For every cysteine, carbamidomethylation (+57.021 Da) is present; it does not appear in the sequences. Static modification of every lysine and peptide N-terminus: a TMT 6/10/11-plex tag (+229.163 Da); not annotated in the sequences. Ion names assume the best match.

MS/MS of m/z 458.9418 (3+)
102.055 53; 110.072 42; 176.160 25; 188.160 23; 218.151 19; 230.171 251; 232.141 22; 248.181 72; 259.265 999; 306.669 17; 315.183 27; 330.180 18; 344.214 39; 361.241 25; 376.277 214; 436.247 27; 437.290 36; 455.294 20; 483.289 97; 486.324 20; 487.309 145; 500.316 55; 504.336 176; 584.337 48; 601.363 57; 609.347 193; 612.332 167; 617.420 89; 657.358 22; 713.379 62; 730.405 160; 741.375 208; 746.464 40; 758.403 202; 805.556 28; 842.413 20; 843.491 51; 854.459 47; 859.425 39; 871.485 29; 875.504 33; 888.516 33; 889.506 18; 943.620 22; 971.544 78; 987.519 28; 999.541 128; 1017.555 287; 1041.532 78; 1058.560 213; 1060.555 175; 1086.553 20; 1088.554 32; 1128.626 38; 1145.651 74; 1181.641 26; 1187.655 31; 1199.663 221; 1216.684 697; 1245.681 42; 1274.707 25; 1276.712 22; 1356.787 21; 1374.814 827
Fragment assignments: 376.277: y1+ +K, 504.336: y2+ +Q, 617.420: y3+ +L, 746.464: y4+ +E, 875.504: y5+ +E, 344.214: b1+ +N, 500.316: b2+ +R, 315.183: b3++ +E, 758.403: b4+ +E, 871.485: b5+ +L, 436.247: b5++, 999.541: b6+ +Q, 486.324: y2-H2O+, 487.309: y2-NH3+, 483.289: b2-NH3+, 612.332: b3-NH3+, 306.669: b3-NH3++, 741.375: b4-NH3+, 854.459: b5-NH3+, 601.363: a3+, 730.405: a4+, 843.491: a5+, 971.544: a6+, 1374.814: prec+, 102.055: imm E, 230.171: whole tag
Best hit: NREELQK
Probability correct: 0.99
Theoretical neutral mass: 1373.8033 Da
Intensity explained: 46%
Bond coverage: 6 of 6
Stretches of unproven order: none

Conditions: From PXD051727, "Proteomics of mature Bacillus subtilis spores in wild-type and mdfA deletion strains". Organism: Bacillus subtilis PY79. Experimental condition: strain: PY79; material: mature spores; extract: high pH reversed-phase peptide fraction; fraction: 3. The digesting enzyme was trypsin. What were the spectra measured on? Orbitrap Fusion.